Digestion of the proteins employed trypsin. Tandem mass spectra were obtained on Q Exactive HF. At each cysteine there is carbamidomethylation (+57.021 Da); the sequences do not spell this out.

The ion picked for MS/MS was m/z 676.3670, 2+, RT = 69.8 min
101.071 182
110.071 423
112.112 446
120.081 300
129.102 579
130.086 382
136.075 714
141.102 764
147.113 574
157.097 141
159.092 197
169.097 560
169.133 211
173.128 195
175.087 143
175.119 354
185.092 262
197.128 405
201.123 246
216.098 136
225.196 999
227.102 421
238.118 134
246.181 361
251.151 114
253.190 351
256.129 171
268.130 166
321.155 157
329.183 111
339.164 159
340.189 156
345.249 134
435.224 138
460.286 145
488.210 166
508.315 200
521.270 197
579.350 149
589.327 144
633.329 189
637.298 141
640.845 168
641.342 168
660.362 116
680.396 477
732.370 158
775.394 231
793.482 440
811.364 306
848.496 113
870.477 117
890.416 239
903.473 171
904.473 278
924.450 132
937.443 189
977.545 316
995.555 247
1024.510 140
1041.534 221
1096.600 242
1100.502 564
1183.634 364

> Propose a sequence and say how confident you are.
APSTW[+15.9949]LTAYVVK (90%)

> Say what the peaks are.
y1 147.113
y2 246.181
y3 345.249
y4 508.315
y5 579.350
y6 680.396
y7 793.482
y8 995.555
y9 1096.600
y10 1183.634
y11^2 640.845
b2 169.097
b3 256.129
y1-H2O 129.102
y1-NH3 130.086
y8-H2O 977.545
b3-H2O 238.118
b4-H2O 339.164
a2 141.102
int TAYV 435.224
int PSTW[+15.9949] 488.210
imm(Y) 136.075
imm(W) 159.092
y11^2 iso1 641.342

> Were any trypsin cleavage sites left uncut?
Zero.

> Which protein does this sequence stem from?
Complement C3 (C3, P01024), residues 1073 to 1084.

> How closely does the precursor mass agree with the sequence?
The m/z should be 676.3665 in theory, so the error is +0.8 ppm.

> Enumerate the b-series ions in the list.
b2 and b3.